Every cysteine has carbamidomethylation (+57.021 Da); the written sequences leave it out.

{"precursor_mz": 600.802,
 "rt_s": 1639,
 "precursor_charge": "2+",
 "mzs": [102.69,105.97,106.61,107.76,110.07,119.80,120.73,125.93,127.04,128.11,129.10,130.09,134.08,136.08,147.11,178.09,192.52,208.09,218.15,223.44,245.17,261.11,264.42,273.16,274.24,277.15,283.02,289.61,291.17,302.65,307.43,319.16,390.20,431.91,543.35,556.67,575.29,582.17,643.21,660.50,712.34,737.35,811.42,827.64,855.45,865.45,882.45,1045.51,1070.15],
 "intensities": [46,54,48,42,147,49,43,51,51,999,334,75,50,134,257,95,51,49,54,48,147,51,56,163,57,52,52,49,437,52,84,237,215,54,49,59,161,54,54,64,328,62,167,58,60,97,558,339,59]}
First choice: (+42.01)-LYAVHQEGNK
Conf.: high, 99%
Monoisotopic mass: 1199.5935 Da
Share of listed intensity explained: 62%
Organism: Homo sapiens
Observed mass: 1199.589 Da
Order not shown by the fragments: H5-N9
Fragment assignments: imm H at 110.07 | a1 at 128.11 | y1-H2O at 129.10 | y1-NH3 at 130.09 | imm Y at 136.08 | y1 at 147.11 | a2 at 291.17 | b2 at 319.16 | b3 at 390.20 | y6 at 712.34 | y8 at 882.45 | y9 at 1045.51

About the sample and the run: The sample comes from Homo sapiens. Enzyme used for proteolysis: trypsin. The data were collected using HCD fragmentation.